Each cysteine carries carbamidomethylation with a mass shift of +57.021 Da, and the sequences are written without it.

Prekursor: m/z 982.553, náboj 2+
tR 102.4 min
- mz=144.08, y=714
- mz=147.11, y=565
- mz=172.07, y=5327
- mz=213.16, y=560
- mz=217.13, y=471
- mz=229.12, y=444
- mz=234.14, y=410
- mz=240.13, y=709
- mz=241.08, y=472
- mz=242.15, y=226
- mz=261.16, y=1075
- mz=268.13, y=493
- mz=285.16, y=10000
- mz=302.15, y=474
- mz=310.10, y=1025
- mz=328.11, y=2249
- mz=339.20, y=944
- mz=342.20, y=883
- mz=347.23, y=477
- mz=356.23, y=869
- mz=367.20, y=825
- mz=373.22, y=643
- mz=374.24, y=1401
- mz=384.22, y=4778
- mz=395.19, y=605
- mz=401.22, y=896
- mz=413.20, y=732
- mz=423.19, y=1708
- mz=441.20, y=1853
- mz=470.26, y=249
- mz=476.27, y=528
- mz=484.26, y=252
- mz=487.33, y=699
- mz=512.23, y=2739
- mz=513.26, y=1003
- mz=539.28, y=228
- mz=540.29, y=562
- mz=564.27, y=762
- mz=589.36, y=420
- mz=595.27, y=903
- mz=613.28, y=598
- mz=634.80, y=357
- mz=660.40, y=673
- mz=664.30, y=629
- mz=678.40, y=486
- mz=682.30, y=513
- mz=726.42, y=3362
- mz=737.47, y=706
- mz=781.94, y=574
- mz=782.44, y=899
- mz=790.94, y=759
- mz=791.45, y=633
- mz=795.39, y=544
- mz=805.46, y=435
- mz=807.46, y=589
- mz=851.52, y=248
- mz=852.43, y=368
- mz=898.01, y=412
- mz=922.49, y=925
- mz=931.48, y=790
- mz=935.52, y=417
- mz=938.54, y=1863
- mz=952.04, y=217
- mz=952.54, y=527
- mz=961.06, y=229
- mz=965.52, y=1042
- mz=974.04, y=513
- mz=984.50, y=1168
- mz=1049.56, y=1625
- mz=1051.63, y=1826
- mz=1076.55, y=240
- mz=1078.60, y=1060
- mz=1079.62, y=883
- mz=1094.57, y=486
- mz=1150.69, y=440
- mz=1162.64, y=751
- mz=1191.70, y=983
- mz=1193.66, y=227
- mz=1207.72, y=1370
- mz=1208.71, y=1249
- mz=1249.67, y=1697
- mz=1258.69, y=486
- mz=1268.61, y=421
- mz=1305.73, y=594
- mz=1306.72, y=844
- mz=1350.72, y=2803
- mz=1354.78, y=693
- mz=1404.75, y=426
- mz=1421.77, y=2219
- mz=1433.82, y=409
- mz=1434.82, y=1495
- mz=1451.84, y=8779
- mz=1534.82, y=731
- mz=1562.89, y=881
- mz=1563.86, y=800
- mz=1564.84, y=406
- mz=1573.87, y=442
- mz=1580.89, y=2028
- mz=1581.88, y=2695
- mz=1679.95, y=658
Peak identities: 147.11 y(1), 261.16 y(2), 374.24 y(3), 487.33 y(4), 737.47 y(6), 851.52 y(7), 938.54 y(8), 1051.63 y(9), 1150.69 y(10), 1207.72 y(11), 1354.78 y(12), 1451.84 y(13), 726.42 y(13)^2+, 1580.89 y(14), 790.94 y(14)^2+, 1679.95 y(15), 172.07 b(1), 285.16 b(2), 384.22 b(3), 513.26 b(4), 1433.82 y(13)-18, 1434.82 y(13)-17, 1562.89 y(14)-18, 1563.86 y(14)-17, 781.94 y(14)-18^2+, 782.44 y(14)-17^2+, 268.13 b(2)-17, 367.20 b(3)-17, 144.08 a(1), 356.23 a(3), 974.04 precursor-17^2+, 213.16 int(LV), 229.12 int(VE), 302.15 int(PFG), 342.20 int(LVE), 401.22 int(PFGV)
Leading candidate: [Carbamyl]-QLVEPFGVISNHLILNK
Probability: 0.99
Mods: carbamylation on the N-terminus
Calculated mass: 1963.0891 Da
Explained intensity: 53%
Neutral mass: 1963.091 Da

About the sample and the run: The sample material stems from Homo sapiens. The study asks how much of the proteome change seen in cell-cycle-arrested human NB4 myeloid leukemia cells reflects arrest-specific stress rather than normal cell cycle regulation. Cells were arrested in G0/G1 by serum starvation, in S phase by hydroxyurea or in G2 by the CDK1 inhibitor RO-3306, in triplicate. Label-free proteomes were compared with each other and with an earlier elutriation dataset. Sample conditions: strain: NB4; material: cells; medium: RPMI-1640; method: label-free nanoLC-MS/MS, Q Exactive, Top10 HCD. Fragmentation was done with HCD.